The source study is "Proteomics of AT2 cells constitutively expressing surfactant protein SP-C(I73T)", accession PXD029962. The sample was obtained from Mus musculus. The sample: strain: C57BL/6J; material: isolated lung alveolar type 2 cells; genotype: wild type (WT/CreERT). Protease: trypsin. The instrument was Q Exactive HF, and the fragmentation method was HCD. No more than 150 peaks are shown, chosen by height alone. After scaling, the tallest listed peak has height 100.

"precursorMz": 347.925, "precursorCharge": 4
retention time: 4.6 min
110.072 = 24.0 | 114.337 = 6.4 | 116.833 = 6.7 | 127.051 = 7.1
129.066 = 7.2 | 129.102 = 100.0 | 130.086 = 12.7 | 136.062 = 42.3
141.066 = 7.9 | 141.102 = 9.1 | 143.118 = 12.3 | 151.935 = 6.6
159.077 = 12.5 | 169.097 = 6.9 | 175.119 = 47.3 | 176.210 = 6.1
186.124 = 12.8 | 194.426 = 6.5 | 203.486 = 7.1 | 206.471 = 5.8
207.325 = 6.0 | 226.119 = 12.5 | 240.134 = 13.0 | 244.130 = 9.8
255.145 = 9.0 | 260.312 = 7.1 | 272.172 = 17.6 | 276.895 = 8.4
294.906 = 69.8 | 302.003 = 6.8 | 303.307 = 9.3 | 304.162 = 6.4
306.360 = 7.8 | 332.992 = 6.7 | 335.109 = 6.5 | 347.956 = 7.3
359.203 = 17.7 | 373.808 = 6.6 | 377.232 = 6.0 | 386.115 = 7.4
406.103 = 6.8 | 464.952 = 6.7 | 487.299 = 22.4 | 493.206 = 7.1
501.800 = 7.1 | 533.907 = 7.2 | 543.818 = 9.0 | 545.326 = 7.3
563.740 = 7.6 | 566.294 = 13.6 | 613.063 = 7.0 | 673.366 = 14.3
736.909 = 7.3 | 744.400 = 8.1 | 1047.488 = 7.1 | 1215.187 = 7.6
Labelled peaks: {"175.119": "y1 +R", "272.172": "y2 +P", "359.203": "y3 +S", "487.299": "y4 +K", "673.366": "y6 +GE", "744.400": "y7 +A", "186.124": "b2 +GK", "255.145": "y2-NH3", "169.097": "b2-NH3"}
First choice: GKEASGDAGEKSPR (confidence 99%)
Chemical formula: C55H93N19O23
Theoretical neutral mass: 1387.6692 Da
Explained intensity: 21%
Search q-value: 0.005
Organism: Mus musculus
Measured neutral mass: 1387.671 Da
Order not shown by the fragments: G1-K2, E3-D7, G9-E10